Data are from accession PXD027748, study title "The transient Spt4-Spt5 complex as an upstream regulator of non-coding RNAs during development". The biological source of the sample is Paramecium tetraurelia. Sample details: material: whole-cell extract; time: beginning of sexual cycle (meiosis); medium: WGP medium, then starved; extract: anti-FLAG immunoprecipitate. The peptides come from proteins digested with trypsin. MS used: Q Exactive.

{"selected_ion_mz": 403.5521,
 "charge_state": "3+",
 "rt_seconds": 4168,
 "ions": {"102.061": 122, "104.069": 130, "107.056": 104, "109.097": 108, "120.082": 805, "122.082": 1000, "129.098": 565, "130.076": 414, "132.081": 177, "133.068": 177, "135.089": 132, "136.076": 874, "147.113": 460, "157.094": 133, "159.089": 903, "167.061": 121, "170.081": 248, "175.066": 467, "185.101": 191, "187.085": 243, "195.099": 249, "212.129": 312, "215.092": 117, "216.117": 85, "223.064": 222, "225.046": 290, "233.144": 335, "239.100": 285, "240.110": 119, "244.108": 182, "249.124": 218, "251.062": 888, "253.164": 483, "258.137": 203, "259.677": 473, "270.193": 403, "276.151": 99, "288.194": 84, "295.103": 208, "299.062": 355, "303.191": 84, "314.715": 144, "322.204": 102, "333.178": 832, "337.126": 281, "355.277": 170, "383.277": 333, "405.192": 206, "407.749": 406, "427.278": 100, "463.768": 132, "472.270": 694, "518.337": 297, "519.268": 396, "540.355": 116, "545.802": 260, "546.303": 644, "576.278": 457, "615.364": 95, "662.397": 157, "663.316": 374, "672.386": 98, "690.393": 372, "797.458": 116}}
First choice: LRLYSGWGEK
Match confidence: confident
Runners-up: none found
Modified residues: none
Chemical formula: C56H85N15O15
Theoretical neutral mass: 1207.6350 Da
Order taken from the database: L1-R2, G8-E9
Peak annotations:
159.089 → imm(W)
136.076 → imm(Y)
333.178 → y3
253.164 → b2-NH3
147.113 → y1
576.278 → y5
270.193 → b2
663.316 → y6
690.393 → b6
383.277 → b3
662.397 → a6
672.386 → b6-H2O
615.364 → b5-H2O